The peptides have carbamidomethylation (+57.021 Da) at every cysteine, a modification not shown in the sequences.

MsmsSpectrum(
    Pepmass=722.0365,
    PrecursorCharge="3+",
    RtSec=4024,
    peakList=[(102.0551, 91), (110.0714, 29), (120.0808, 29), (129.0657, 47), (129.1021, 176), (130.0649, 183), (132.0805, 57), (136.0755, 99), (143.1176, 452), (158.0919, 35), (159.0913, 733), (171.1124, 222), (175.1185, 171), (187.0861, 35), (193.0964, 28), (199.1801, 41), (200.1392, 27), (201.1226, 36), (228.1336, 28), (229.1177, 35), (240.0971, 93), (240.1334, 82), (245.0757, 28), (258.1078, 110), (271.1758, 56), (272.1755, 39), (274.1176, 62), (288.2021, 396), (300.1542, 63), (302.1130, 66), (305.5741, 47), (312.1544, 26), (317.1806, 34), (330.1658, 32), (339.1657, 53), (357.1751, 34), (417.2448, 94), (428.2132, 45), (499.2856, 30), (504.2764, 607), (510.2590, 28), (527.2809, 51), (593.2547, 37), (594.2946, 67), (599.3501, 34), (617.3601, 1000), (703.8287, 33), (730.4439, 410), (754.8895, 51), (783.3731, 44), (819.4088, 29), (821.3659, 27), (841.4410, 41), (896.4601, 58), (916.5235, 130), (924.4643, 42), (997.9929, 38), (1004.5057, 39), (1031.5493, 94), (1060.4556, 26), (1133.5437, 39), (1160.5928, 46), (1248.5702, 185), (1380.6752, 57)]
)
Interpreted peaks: y1+ at 175.1185 | y2+ at 288.2021 | y3+ at 417.2448 | y4+ at 504.2764 | y5+ at 617.3601 | y6+ at 730.4439 | y7+ at 916.5235 | y8+ at 1031.5493 | y9+ at 1160.5928 | y11+ at 1380.6752 | y12++ at 754.8895 | y13++ at 819.4088 | b2+ at 171.1124 | b3+ at 300.1542 | b4+ at 428.2132 | b5+ at 527.2809 | b8+ at 841.4410 | b9+ at 1004.5057 | b10+ at 1133.5437 | b11+ at 1248.5702 | y1-NH3+ at 158.0919 | y2-NH3+ at 271.1758 | y5-H2O+ at 599.3501 | y15-NH3++ at 924.4643 | b5-NH3+ at 510.2590 | a2+ at 143.1176 | a5+ at 499.2856 | int QV-CO at 200.1392 | int LS at 201.1226 | int QV at 228.1336 | int VE at 229.1177 | int EQ-H2O at 240.0971 | int ED at 245.0757 | int EQ at 258.1078 | int DW-CO at 274.1176 | int DW at 302.1130 | int LSE-H2O at 312.1544 | int LSE at 330.1658 | int EQV-H2O at 339.1657 | int EQV at 357.1751 | immonium E at 102.0551 | immonium Y at 136.0755 | immonium W at 159.0913
Peptide: GLEQVEKGYEDWLLSEIR
Chance of being right: 99%
Mods: none
Elemental formula: C97H150N24O32
Calculated monoisotopic mass: 2163.0848 Da
Share of listed intensity explained: 84%
Backbone bonds with an ion: 16 of 17
Organism: Mus musculus
Observed mass: 2163.088 Da
Order taken from the database: G1-L2

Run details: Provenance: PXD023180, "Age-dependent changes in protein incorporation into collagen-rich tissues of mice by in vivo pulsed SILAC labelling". The sample under study is from Mus musculus. Sample conditions: treatment: pulsed SILAC heavy lysine diet. Digestion: trypsin. Fragmented using HCD.